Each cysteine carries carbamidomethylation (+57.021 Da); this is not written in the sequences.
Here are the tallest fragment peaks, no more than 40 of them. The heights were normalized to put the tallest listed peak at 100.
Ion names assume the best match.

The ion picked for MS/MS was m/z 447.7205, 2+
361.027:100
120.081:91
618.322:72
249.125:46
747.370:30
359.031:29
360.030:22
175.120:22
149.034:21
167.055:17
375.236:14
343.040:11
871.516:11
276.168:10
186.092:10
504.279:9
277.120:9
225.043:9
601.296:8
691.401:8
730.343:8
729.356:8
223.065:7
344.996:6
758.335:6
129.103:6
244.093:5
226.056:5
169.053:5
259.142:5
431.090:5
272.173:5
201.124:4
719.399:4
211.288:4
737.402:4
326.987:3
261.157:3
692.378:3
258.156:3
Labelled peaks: immonium F = 120.08, y1 = 175.12, VT internal = 201.12, EN internal = 244.09, a2 = 249.13, y2-H2O = 258.16, y2-NH3 = 259.14, y2 = 276.17, b2 = 277.12, y3 = 375.24, y4 = 504.28, y5-NH3 = 601.30, y5 = 618.32, y6-H2O = 729.36, y6-NH3 = 730.34, y6 = 747.37
Top hit: FENEVTR
Confidence in the match: almost certain
Mods: none
Molecular formula: C38H59N11O14
Theoretical neutral mass: 893.4243 Da
Error: +2.4 ppm
Explained intensity: 53%
Source protein: Glutathione S-transferase family protein (BruAb2_0984, Q576S1)
Location: 106-112
Protein's organism: Brucella abortus

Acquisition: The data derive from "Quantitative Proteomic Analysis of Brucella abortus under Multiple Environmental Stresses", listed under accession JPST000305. Sample organism: Brucella abortus. Recorded for this sample: strain: 104-M; material: cells. The proteins had been digested by trypsin. The data come from Q Exactive.